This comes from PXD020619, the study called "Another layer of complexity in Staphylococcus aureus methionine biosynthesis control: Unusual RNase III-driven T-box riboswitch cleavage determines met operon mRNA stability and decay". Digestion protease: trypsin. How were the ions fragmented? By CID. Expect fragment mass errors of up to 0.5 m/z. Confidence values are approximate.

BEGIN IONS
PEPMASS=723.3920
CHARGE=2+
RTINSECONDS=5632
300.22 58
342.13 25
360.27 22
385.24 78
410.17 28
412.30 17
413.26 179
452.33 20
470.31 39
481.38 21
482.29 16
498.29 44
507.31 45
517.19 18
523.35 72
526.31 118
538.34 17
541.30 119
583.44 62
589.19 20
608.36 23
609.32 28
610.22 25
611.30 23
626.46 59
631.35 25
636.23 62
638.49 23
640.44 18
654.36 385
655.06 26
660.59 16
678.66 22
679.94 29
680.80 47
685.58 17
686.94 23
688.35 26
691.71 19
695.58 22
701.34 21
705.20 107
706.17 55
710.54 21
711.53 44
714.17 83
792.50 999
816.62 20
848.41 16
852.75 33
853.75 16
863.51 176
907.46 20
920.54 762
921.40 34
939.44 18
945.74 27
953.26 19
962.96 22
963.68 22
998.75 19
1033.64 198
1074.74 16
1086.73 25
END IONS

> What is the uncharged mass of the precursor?
1444.769 Da, calculated as (m/z − 1.00728) × 2.

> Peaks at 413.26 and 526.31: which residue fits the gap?
The separation is 113.05, consistent with leucine or isoleucine (L/I) at residue mass 113.08.

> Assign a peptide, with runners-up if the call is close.
AIDIIGAPSTFGQR
Certainty: 99%
Not ruled out: n/a

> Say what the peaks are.
792.50 [y7] | 920.54 [y9] | 654.36 [b7] | 1033.64 [y10] | 413.26 [b4] | 863.51 [y8] | 526.31 [b5] | 714.17 [p-H2O²⁺] | 385.24 [a4] | 583.44 [b6] | 626.46 [a7] | 300.22 [b3] | 507.31 [y4] | 921.40 [y9 isotope] | 631.35 [y12²⁺] | 1086.73 [b11] | 608.36 [y5] | 360.27 [y3]